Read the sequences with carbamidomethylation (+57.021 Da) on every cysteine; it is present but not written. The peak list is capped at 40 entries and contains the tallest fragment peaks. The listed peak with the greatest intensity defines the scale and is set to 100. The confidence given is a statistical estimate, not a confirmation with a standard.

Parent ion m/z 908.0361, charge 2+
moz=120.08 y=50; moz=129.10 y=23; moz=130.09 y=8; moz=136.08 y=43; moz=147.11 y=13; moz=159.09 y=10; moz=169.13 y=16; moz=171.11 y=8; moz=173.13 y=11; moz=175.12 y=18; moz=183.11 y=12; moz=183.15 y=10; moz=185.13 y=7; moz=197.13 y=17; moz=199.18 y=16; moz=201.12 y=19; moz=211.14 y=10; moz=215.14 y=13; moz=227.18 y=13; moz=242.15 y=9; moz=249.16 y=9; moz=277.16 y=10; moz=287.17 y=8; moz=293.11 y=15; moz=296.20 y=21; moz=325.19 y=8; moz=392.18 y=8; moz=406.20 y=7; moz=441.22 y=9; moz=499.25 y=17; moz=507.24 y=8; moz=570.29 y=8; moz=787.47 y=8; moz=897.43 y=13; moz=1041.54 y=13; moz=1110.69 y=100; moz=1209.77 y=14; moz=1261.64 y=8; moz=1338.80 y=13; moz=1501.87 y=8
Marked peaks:
175.12	y1
787.47	y7
1110.69	y10
1209.77	y11
1338.80	y12
1501.87	y13
201.12	b2
183.11	b2-H2O
296.20	b3-H2O
173.13	a2
169.13	int. VP-CO
183.15	int. PL-CO
185.13	int. LA
197.13	int. VP
199.18	int. LL-CO
211.14	int. PL
215.14	int. TL
227.18	int. LL
249.16	int. LY-CO
277.16	int. LY
293.11	int. YE
392.18	int. YEV
406.20	int. LYE
507.24	int. TLYE
136.08	immonium Y
Suggested sequence: VTLYEVPLLAIVSEIR - 90%
Calculated mass: 1814.0553 Da
Error: +1.3 ppm
Cleavages seen: 7 of 15
Precursor neutral mass: 1814.058 Da

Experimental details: Proteolysis was carried out with trypsin. The peptide ions were fragmented by HCD; the mass spectrometer was Q Exactive HF.